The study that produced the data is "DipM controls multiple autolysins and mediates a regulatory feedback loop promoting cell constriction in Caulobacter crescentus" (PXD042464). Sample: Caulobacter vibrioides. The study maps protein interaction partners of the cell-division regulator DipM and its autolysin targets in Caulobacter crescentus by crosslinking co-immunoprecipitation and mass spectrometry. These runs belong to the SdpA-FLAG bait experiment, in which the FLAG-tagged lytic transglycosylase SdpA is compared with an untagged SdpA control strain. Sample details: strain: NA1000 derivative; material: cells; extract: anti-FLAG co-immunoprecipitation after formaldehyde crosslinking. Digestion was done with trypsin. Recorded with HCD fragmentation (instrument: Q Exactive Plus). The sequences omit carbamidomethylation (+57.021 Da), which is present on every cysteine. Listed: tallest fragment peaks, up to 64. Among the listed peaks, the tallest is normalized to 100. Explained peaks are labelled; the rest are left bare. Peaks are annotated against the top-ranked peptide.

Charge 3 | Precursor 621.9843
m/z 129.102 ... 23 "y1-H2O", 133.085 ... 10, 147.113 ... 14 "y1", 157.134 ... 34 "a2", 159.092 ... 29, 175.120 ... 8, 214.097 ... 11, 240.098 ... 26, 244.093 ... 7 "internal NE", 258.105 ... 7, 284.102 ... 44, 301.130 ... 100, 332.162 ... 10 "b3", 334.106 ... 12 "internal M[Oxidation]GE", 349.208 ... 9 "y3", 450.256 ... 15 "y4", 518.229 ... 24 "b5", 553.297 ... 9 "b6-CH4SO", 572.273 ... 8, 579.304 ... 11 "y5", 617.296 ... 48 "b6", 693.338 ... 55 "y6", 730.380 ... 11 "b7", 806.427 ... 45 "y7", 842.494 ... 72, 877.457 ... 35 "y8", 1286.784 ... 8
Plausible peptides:
1) ALM[Oxidation]GEVIEQALNETTTK [99%]
Modified residues: oxidation on M3
Monoisotopic mass: 1862.9295 Da
Precursor error: +0.8 ppm
Bond coverage: 11 of 16
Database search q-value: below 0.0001
Protein match: Trigger factor (tig, B8GX17)
Organism: Caulobacter vibrioides
Measured neutral mass: 1862.931 Da